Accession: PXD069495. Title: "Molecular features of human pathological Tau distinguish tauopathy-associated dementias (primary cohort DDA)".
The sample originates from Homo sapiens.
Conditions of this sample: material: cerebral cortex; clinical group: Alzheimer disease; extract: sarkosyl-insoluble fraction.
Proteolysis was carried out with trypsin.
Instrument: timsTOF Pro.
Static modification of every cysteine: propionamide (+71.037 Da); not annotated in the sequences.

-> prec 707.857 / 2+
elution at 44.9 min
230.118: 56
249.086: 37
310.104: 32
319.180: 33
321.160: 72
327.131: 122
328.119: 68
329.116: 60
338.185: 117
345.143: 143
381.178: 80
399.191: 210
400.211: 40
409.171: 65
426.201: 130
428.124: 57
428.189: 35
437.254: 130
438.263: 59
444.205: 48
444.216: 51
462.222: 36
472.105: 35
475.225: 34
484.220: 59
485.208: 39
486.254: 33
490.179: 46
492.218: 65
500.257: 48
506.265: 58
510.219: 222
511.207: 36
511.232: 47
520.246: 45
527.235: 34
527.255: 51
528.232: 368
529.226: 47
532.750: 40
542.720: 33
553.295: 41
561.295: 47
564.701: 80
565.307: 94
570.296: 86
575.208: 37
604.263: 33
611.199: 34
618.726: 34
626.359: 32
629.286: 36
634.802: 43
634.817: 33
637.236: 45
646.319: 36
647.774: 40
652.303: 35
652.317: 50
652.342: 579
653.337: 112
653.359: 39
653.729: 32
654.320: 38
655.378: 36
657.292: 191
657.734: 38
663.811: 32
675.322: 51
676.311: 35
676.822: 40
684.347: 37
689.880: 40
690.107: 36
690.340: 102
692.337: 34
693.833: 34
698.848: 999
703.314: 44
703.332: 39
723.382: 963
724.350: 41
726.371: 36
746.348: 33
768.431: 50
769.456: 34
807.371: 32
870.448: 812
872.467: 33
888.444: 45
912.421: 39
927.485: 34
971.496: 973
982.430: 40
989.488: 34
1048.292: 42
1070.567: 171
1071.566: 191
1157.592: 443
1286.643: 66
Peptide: QESVTFASQVYR, almost certain
Modifications: none; Chemical formula: C62H95N17O21; Theoretical neutral mass: 1413.6888 Da; Explained intensity: 64%; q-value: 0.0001; From protein: Ankyrin-2 (ANK2, Q01484); Residues: 1308-1319; Observed mass: 1413.699 Da; Cleavage: one end was not made by the enzyme
Fragment matches:
  698.85 p-H2O++
  971.50 y8
  723.38 y6
  870.45 y7
  652.34 y5
  1157.59 y10
  528.23 b5-NH3
  1071.57 y9 isotope
  1070.57 y9
  345.14 b3
  437.25 y3
  426.20 b4-H2O
  327.13 b3-H2O
  338.19 y2
  565.31 y4
  570.30 y10-H2O++
  321.16 y2-NH3
  328.12 b3-NH3
  1286.64 y11
  527.26 b5-H2O
  444.21 b4
  692.34 b6
  634.82 y11-H2O++
  486.25 y8++
  746.35 b7-NH3